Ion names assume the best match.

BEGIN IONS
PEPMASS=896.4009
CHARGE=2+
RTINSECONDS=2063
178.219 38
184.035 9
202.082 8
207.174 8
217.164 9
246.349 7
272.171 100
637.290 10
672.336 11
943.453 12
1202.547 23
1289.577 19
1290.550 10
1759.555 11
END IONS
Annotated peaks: int. SN = 202.08 | y2 = 272.17 | y6 = 672.34 | y11 = 1202.55 | y12 = 1289.58
Peptide: TSNSLSGTQEDGLDDPR (0.90)
Monoisotopic mass: 1790.7919 Da | Precursor mass error: -2.6 ppm | Bond coverage: 4 of 16 | Precursor neutral mass: 1790.787 Da | Specificity: one end was not made by the enzyme

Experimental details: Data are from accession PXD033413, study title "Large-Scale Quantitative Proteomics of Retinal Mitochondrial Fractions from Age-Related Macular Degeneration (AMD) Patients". Sample organism: Homo sapiens. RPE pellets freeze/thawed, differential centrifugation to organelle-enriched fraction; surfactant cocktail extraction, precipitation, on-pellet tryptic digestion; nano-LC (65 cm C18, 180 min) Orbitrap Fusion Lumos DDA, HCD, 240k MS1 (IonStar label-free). The sample: material: retinal pigment epithelium, organelle-enriched fraction; clinical group: early AMD (Minnesota Grading System stage 2). Proteins were proteolysed with trypsin. The instrument was Orbitrap Fusion Lumos.